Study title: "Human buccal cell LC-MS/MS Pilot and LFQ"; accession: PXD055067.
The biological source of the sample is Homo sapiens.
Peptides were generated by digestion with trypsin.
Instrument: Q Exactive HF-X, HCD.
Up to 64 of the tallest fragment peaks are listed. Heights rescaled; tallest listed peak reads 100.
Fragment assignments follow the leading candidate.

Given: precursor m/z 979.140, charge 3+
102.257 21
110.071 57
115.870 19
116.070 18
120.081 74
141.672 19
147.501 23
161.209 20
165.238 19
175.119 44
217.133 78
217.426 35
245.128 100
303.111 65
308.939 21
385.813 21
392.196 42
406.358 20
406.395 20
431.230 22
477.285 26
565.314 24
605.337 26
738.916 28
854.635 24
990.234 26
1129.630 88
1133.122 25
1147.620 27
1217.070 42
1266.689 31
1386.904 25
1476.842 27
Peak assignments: 175.12 -> y1, 605.34 -> y5, 1129.63 -> y10, 565.31 -> y10++, 1266.69 -> y11, 1476.84 -> y13, 738.92 -> y13++, 245.13 -> b2, 392.20 -> b3, 217.13 -> a2, 431.23 -> internal-IPYG, 110.07 -> imm(H), 120.08 -> imm(F)
Putative peptide: FPFIGEDDNDDGHPLHPSLNIPYGIR (fairly confident, 90%)
Modifications: none; Formula: C133H191N35O41; Bonds covered: 7 of 25; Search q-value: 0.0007; Observed mass: 2934.398 Da